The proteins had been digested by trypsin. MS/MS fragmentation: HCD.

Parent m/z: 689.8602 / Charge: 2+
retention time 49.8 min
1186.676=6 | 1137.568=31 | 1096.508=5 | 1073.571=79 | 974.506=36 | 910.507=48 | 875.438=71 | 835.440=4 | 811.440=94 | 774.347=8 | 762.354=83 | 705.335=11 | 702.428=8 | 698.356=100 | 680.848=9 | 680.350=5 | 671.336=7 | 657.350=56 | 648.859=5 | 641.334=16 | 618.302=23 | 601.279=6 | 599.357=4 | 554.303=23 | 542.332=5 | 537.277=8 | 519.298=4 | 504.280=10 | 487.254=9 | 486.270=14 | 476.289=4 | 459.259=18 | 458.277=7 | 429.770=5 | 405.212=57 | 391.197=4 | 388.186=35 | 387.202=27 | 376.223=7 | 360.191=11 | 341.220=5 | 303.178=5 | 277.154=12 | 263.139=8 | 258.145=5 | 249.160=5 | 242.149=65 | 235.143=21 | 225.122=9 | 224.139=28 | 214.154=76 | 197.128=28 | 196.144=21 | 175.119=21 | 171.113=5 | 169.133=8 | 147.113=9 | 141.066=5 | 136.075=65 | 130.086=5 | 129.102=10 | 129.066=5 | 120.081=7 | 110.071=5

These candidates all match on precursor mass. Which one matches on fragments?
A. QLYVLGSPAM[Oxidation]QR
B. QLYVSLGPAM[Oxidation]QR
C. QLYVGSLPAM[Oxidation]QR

Candidate A. Matches among the b and y ions: 11 for A, 9 for B and 9 for C.

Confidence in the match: firm
Marked peaks: 136.075 -> Imm-Y, 171.113 -> int(LG), 175.119 -> y1, 214.154 -> a2, 224.139 -> b2-H2O, 225.122 -> b2-NH3, 235.143 -> int(YV-CO), 242.149 -> b2, 249.160 -> int(LY-CO), 258.145 -> int(LGS), 263.139 -> int(YV), 277.154 -> int(LY), 303.178 -> y2, 376.223 -> int(LYV), 387.202 -> b3-H2O, 388.186 -> b3-NH3, 405.212 -> b3, 476.289 -> a4, 486.270 -> b4-H2O, 487.254 -> b4-NH3, 504.280 -> b4, 554.303 -> y5-CH4SO, 599.357 -> b5-H2O, 601.279 -> y5-NH3, 618.302 -> y5, 641.334 -> y6-CH4SO, 680.848 -> precursor-H2O^2, 698.356 -> y7-CH4SO, 705.335 -> y6, 762.354 -> y7, 811.440 -> y8-CH4SO, 875.438 -> y8, 910.507 -> y9-CH4SO, 974.506 -> y9, 1073.571 -> y10-CH4SO, 1137.568 -> y10